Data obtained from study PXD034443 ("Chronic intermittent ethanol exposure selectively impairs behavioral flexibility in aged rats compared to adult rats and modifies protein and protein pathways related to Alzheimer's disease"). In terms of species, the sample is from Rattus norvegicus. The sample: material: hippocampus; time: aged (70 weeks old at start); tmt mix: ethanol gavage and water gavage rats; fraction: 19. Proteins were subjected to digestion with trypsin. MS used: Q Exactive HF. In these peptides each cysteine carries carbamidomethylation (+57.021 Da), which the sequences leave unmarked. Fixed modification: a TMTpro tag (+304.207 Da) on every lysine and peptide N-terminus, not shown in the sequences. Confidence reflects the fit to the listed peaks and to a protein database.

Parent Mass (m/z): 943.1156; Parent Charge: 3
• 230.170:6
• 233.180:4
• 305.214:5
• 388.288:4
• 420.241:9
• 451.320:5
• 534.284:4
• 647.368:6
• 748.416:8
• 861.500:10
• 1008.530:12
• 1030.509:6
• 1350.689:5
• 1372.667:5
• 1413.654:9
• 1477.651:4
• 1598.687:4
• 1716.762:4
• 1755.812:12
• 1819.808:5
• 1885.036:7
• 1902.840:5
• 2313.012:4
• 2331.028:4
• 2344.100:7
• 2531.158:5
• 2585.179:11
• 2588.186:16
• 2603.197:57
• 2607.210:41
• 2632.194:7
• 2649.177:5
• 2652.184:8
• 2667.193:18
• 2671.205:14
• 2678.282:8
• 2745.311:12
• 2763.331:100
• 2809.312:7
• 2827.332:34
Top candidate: DNLTLWTSDM(ox)QGDGEEQNK with a sodium ion in place of a proton (+21.982 Da); the site is not settled, toss-up
Measured neutral mass: 2826.325 Da
Peak identities:
intact tag: 305.214
b1: 420.241
y1: 451.320
b2: 534.284
b3: 647.368
b4: 748.416
b5: 861.500
y6: 1008.530
b9: 1350.689
y10-64: 1413.654
y10: 1477.651
y13-64: 1716.762
b13-64: 1755.812
b13: 1819.808
y14-64: 1902.840
b18-64: 2313.012
y18-64: 2344.100
precursor: 2827.332